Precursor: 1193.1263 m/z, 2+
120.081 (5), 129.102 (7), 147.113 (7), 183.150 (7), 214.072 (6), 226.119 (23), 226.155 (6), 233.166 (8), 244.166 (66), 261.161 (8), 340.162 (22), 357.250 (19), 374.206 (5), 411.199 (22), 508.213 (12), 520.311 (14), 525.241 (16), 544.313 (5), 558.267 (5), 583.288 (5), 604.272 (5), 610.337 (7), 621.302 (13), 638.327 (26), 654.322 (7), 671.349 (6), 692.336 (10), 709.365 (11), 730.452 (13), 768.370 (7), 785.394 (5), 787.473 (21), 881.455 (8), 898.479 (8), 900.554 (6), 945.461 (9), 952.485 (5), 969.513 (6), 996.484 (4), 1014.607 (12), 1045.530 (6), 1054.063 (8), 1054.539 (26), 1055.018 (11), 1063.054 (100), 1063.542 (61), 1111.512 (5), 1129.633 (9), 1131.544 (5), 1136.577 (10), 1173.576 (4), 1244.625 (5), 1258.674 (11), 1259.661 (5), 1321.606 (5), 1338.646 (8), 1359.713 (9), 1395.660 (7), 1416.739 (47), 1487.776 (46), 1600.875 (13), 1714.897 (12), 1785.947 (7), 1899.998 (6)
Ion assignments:
- 1063.054: y20^2
- 244.166: y2
- 1416.739: y13
- 1487.776: y14
- 1054.539: y20-17^2
- 638.327: int(PQNANL)
- 226.119: int(PQ)
- 340.162: int(PQN)
- 411.199: int(PQNA)
- 787.473: y7
- 357.250: y3
- 525.241: int(PQNAN)
- 520.311: y4
- 730.452: y6
- 1600.875: y15
- 1714.897: y16
- 1014.607: y9
- 1258.674: y11
- 1136.577: y21^2
- 1359.713: y12
- 1129.633: y10
- 1054.063: y20-18^2
- 233.166: a2
- 881.455: b8-17
- 898.479: b8
- 261.161: b2
- 768.370: b7-17
- 129.102: y1-18
- 654.322: b6-17
- 147.113: y1
- 1785.947: y17
- 969.513: b9
- 900.554: y8
- 1899.998: y18
- 671.349: b6
- 226.155: y2-18
- 952.485: b9-17
- 120.081: imm F
- 374.206: int(PIY)
- 583.288: b5-17
- 785.394: b7
Interpretation: IFPQNANLAGTEDNLGPIYIPK - 0.99
Molecular formula: C109H169N27O33; Monoisotopic mass: 2384.2376 Da; Precursor error: +0.2 ppm; Protein: Signal peptidase I (Celly_0251, F0RH48); Location: 402-423; Precursor neutral mass: 2384.238 Da; Stretches of unproven order: P3-Q4, P17-I18

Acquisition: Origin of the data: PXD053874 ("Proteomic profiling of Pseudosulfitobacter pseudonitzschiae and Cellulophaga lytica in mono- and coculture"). Species in the dataset: Cellulophaga lytica and Pseudosulfitobacter pseudonitzschiae. Experimental condition: material: cells from agar colonies; medium: RMAR agar (1.2% agar). The proteins had been digested by trypsin. Spectra from Orbitrap Exploris 480, fragmentation method HCD.